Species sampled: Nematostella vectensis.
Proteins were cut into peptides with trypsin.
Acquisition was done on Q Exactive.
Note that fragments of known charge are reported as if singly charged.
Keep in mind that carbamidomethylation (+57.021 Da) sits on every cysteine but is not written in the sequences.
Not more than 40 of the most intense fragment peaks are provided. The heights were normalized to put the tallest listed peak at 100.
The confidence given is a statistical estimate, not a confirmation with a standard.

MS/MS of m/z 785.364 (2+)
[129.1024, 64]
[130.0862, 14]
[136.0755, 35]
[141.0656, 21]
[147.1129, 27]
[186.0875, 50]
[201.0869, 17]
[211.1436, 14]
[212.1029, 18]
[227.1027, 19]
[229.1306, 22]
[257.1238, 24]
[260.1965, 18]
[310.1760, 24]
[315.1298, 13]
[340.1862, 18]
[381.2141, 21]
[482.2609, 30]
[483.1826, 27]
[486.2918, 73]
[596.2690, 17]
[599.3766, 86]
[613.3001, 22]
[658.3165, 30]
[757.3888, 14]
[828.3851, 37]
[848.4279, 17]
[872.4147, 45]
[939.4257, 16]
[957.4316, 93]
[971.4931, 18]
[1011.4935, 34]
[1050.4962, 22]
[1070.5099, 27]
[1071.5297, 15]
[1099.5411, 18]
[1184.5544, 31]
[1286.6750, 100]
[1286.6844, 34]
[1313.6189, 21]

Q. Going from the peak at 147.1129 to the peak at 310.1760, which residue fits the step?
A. gap=163.0631; residue=tyrosine (Y); residue mass=163.0633

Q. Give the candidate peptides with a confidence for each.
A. GGAAENLENTMTAYK
How sure: firm

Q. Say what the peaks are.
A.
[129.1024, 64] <y1-H2O+>
[130.0862, 14] <y1-NH3+>
[136.0755, 35] <Y immonium>
[141.0656, 21] <unknown>
[147.1129, 27] <y1+>
[186.0875, 50] <b3+>
[201.0869, 17] <AE internal>
[211.1436, 14] <unknown>
[212.1029, 18] <unknown>
[227.1027, 19] <unknown>
[229.1306, 22] <a4+>
[257.1238, 24] <b4+>
[260.1965, 18] <unknown>
[310.1760, 24] <y2+>
[315.1298, 13] <AEN internal>
[340.1862, 18] <unknown>
[381.2141, 21] <y3+>
[482.2609, 30] <y4+>
[483.1826, 27] <b6-NH3+>
[486.2918, 73] <unknown>
[596.2690, 17] <b7-NH3+>
[599.3766, 86] <unknown>
[613.3001, 22] <b7+>
[658.3165, 30] <unknown>
[757.3888, 14] <unknown>
[828.3851, 37] <y7+>
[848.4279, 17] <unknown>
[872.4147, 45] <unknown>
[939.4257, 16] <b10-H2O+>
[957.4316, 93] <b10+>
[971.4931, 18] <unknown>
[1011.4935, 34] <unknown>
[1050.4962, 22] <unknown>
[1070.5099, 27] <y9+>
[1071.5297, 15] <unknown>
[1099.5411, 18] <unknown>
[1184.5544, 31] <y10+>
[1286.6750, 100] <unknown>
[1286.6844, 34] <unknown>
[1313.6189, 21] <y11+>

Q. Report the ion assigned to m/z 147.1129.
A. You are looking at y1+ at m/z 147.1129, which corresponds to the last residue (K), charge 1+.

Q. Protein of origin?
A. GP-PDE domain-containing protein (NEMVEDRAFT_v1g248432, A7T109), residues 47 to 61.

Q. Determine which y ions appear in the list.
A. y1, y2, y3, y4, y7, y9, y10 and y11.